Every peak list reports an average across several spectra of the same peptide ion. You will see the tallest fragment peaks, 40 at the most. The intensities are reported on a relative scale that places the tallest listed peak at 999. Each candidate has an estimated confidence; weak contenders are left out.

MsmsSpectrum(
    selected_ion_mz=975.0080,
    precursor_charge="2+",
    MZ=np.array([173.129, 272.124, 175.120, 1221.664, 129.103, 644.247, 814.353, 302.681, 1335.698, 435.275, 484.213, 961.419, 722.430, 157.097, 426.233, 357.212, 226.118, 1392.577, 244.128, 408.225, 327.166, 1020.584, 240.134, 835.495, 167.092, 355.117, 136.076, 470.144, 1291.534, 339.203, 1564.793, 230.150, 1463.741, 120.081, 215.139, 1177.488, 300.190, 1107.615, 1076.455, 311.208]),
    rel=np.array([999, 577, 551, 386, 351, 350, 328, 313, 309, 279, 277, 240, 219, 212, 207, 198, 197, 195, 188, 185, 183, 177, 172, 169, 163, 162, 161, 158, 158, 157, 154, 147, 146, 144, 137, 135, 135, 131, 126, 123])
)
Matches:
1) GVDITQNGGSGQLSSIFIR | 99%
Modified residues: none | Elemental formula: C83H137N25O29 | From protein: Vitamin B12 transporter BtuB (btuB, P06129) | Order taken from the database: G1-V2, G11-Q12, S14-I16, F17-I18
What each peak is: 120.08: immonium F | 129.10: a2 | 157.10: b2 | 175.12: y1 | 215.14: internal IT | 244.13: a3 | 272.12: b3 | 435.28: y3 | 722.43: y6 | 835.50: y7 | 1020.58: y9 | 1107.62: y10 | 1221.66: y12 | 1335.70: y13 | 1463.74: y14 | 1564.79: y15

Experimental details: The sample comes from Escherichia coli. The spectra were recorded with HCD fragmentation.